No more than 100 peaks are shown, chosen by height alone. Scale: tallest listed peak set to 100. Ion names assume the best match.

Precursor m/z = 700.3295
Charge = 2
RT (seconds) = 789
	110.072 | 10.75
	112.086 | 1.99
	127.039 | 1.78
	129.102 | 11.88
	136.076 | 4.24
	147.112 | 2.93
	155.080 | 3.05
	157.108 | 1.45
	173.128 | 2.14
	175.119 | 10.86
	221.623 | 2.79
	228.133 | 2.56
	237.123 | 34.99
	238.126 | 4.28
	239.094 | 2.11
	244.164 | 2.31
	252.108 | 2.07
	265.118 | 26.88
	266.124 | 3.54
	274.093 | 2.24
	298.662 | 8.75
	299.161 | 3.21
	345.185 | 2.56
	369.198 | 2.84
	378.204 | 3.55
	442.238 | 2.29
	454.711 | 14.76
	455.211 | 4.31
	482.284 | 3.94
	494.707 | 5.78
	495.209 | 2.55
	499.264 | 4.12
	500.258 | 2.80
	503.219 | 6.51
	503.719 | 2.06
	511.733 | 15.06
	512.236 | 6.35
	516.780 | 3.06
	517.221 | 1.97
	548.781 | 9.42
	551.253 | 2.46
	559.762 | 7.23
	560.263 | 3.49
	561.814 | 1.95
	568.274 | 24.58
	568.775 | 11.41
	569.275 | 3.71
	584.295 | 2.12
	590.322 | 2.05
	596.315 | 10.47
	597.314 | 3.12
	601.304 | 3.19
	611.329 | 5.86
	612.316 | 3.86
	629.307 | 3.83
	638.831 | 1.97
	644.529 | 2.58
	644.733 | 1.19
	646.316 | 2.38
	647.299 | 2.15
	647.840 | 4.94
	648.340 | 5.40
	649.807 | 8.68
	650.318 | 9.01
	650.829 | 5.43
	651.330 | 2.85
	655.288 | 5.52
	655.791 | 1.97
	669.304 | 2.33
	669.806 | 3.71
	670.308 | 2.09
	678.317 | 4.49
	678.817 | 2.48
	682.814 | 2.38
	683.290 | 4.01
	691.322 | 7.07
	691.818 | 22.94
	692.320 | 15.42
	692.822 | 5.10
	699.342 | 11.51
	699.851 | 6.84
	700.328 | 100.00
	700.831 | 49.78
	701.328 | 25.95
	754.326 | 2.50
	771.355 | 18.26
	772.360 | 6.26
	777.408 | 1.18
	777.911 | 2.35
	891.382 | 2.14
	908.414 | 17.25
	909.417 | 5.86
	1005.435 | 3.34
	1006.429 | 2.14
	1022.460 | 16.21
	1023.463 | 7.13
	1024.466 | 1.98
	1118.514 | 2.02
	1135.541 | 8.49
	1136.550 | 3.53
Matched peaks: imm. H = 110.072, imm. R-NH3 = 112.086, imm. Y = 136.076, y1-H2O = 157.108, y1 = 175.119, internal LN = 228.133, a2 = 237.123, a2 13C = 238.126, internal NH = 252.108, b2 = 265.118, b2 13C = 266.124, y2 = 369.198, b3 = 378.204, y6++ = 454.711, y6++ 13C = 455.211, y3 = 482.284, y7-NH3++ = 503.219, y7-NH3++ 13C = 503.719, y7++ = 511.733, y7++ 13C = 512.236, y8-NH3++ = 559.762, y8-NH3++ 13C = 560.263, y8++ = 568.274, y8++ 13C = 568.775, y8++ 13C2 = 569.275, y4 = 611.329, b5 = 629.307, y9++ = 649.807, precursor-H2O++ = 691.322, precursor-NH3++ = 691.818, precursor-NH3++ 13C = 692.320, precursor-NH3++ 13C2 = 692.822, precursor++ = 700.328, precursor++ 13C = 700.831, precursor++ 13C2 = 701.328, y5-NH3 = 754.326, y5 = 771.355, y5 13C = 772.360, y6-NH3 = 891.382, y6 = 908.414, y6 13C = 909.417, y7-NH3 = 1005.435, y7-NH3 13C = 1006.429, y7 = 1022.460, y7 13C = 1023.463, y7 13C2 = 1024.466, y8-NH3 = 1118.514, y8 = 1135.541, y8 13C = 1136.550
Sequences that fit:
1. TYLNHC[Carbamidomethyl]ELH[Carbamidomethyl]R: 90%
Elemental formula: C59H90N20O18S
Theoretical neutral mass: 1398.6463 Da
Precursor error: -1.3 ppm
Share of listed intensity explained: 74%
Backbone bonds with an ion: 9 of 9
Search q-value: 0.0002
Protein match: Follistatin-related protein 1 (FSTL1, Q12841)
Species: Homo sapiens

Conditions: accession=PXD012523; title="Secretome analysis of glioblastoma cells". The sample under study is from Homo sapiens. Conditions of this sample: strain: LN308 glioblastoma cell line; material: conditioned medium (secretome); medium: serum-free DMEM; extract: ethanol-precipitated proteins, tryptic digest. Enzyme: trypsin. MS2 spectra: HCD, acquired on Q Exactive.